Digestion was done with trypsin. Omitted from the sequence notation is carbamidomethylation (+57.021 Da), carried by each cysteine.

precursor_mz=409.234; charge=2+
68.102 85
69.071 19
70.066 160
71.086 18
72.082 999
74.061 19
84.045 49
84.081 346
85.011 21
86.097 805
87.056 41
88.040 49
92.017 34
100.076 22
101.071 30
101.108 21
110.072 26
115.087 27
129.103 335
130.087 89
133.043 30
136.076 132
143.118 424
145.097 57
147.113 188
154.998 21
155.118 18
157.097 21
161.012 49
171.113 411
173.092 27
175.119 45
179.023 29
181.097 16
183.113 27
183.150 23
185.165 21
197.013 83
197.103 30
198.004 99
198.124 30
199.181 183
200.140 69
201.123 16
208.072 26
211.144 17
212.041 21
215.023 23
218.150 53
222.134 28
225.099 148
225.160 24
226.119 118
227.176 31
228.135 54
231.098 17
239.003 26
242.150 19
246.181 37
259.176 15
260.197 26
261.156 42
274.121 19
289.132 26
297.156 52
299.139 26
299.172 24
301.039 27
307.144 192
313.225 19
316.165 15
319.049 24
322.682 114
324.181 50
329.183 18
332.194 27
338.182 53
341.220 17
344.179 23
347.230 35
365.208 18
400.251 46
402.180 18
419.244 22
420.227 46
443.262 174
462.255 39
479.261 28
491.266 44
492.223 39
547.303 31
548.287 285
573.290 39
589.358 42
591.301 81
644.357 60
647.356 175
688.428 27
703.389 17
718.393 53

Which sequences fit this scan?
VAVGALCK - 99%

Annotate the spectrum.
ion	m/z
immonium V	72.082
immonium K-NH3	84.081
immonium L/I	86.097
immonium K	101.108
y1-H2O	129.103
y1-NH3	130.087
immonium C(cam)	133.043
a2	143.118
y1	147.113
int. VG	157.097
b2	171.113
int. AVG	228.135
int. GAL	242.150
int. LC	274.121
y2-H2O	289.132
int. AVGA	299.172
y2	307.144
y6²⁺	324.181
int. VGAL	341.220
int. GALC	402.180
y3	420.227
y4	491.266
y5	548.287
y6	647.356
y7	718.393

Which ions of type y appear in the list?
y1, y2, y3, y4, y5, y6 and y7.

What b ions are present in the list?
b2.